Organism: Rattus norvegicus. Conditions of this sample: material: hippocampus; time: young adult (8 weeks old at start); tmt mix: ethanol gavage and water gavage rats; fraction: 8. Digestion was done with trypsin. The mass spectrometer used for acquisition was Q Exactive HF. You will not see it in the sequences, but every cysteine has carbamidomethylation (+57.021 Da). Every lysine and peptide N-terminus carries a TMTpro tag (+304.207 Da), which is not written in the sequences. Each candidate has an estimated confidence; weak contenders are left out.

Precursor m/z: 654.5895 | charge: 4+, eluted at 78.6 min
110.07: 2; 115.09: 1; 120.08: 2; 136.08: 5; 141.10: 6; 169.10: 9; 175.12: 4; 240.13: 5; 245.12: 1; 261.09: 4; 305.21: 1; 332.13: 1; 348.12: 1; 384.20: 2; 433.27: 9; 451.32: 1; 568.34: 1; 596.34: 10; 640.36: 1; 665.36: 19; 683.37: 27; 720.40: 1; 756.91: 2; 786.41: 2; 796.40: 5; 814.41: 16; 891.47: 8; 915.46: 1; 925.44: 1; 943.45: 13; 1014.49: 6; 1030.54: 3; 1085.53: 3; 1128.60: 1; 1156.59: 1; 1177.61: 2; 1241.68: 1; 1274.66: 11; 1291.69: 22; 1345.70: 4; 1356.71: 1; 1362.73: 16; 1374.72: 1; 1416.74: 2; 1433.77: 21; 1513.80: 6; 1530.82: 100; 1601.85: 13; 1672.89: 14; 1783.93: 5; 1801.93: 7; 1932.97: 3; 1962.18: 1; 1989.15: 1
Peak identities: 120.08: imm. F; 136.08: imm. Y; 141.10: int AP-CO; 169.10: int AP; 175.12: y1; 240.13: int AAP; 245.12: y2-NH3; 261.09: int ME; 305.21: whole tag; 332.13: int MEA; 348.12: int SME; 433.27: b1; 568.34: a2; 596.34: b2; 640.36: int PAAPFR; 665.36: b3-H2O; 683.37: b3; 756.91: y14-H2O^2; 786.41: a4; 796.40: b4-H2O; 814.41: b4; 891.47: y8; 915.46: a5; 925.44: b5-H2O; 943.45: b5; 1014.49: b6; 1030.54: y9-NH3; 1085.53: b7; 1274.66: y11-NH3; 1291.69: y11; 1345.70: y12-NH3; 1362.73: y12; 1416.74: y13-NH3; 1433.77: y13; 1513.80: y14-NH3; 1530.82: y14; 1601.85: y15; 1672.89: y16; 1783.93: y17-H2O; 1801.93: y17; 1932.97: y18
Best hit: QYSMEAAPAAPFRPSQGFLSR (very strong)
Elemental formula: C111[13C]7H180N30[15N]2O33S | Monoisotopic mass: 2614.3287 Da | Precursor mass error: +0.1 ppm | Cleavages seen: 12 of 20